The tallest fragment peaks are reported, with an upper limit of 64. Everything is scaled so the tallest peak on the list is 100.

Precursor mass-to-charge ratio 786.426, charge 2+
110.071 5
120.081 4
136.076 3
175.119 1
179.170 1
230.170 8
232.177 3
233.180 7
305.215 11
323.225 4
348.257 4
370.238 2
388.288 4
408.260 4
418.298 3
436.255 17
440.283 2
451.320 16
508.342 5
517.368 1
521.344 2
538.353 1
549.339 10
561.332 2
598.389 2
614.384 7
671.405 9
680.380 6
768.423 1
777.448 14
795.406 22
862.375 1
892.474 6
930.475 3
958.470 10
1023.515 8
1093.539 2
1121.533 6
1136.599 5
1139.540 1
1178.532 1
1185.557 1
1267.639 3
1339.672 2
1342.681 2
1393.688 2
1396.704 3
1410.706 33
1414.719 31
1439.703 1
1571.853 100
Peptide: [TMTpro]-MIMDYYK[TMTpro]
Match confidence: confident, 99%
Next best: none
Modifications: a TMTpro tag on the N-terminus and a TMTpro tag on K7; Monoisotopic mass: 1570.8385 Da; Bond coverage: 6 of 6; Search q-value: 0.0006; Source protein: Voltage-dependent R-type calcium channel subunit alpha-1E (Cacna1e, Q07652); Specificity: one end was not made by the enzyme
Fragment matches: 136.076 (imm Y), 305.215 (cleaved tag), 408.260 (a1), 436.255 (b1), 451.320 (y1), 521.344 (a2), 549.339 (b2), 614.384 (y2), 680.380 (b3), 777.448 (y3), 795.406 (b4), 892.474 (y4), 930.475 (a5), 958.470 (b5), 1023.515 (y5), 1093.539 (a6), 1121.533 (b6), 1136.599 (y6), 1571.853 (precursor)

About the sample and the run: Sampled organism(s): Rattus norvegicus. Sample details: material: hippocampus; time: aged (70 weeks old at start); tmt mix: ethanol gavage and water gavage rats; fraction: 13. Cleaved with trypsin. MS used: Q Exactive HF.